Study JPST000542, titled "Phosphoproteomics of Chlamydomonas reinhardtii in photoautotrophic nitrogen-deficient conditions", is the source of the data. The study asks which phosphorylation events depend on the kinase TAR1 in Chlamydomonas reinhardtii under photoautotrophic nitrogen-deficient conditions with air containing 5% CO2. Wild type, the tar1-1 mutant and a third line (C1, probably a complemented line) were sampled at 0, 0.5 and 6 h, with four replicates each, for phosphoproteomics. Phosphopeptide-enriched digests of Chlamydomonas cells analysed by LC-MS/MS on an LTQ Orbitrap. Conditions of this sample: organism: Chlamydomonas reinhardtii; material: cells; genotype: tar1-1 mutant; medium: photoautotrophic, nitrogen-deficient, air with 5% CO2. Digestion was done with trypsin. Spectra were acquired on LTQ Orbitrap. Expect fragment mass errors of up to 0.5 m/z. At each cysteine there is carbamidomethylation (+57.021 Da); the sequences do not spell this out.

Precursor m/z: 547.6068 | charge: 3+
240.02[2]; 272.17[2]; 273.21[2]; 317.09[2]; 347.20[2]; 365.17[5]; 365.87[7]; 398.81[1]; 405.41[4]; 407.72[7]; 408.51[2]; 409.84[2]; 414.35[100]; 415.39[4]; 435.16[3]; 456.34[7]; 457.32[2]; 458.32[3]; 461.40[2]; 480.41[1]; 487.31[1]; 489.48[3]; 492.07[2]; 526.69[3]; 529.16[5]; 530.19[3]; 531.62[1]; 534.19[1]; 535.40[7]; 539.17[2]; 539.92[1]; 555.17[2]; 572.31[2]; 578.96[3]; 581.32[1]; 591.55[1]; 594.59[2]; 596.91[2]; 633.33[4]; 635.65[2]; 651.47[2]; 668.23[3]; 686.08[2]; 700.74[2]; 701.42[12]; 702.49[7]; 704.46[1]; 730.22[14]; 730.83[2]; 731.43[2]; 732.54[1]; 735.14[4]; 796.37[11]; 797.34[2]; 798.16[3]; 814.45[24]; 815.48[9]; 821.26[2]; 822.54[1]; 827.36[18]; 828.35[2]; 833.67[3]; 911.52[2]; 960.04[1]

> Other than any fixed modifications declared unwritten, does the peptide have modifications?
Yes, the peptide is modified: phosphorylation on S13.

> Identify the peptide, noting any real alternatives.
  TAAQSLELPPPPS(ph)PR 99%

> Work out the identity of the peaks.
y2 (272.17), b8++ (407.72), y7++ (414.35), b9++ (456.34), y5 (633.33), y13-H3PO4++ (686.08), b7 (701.42), b7 iso1 (702.49), y6 (730.22), b8-H2O (796.37), b8-H2O iso1 (797.34), b8 (814.45), b8 iso1 (815.48), y7 (827.36), y7 iso1 (828.35), b9 (911.52)

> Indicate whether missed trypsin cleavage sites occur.
It has none.

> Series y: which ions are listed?
y2, y5, y6 and y7.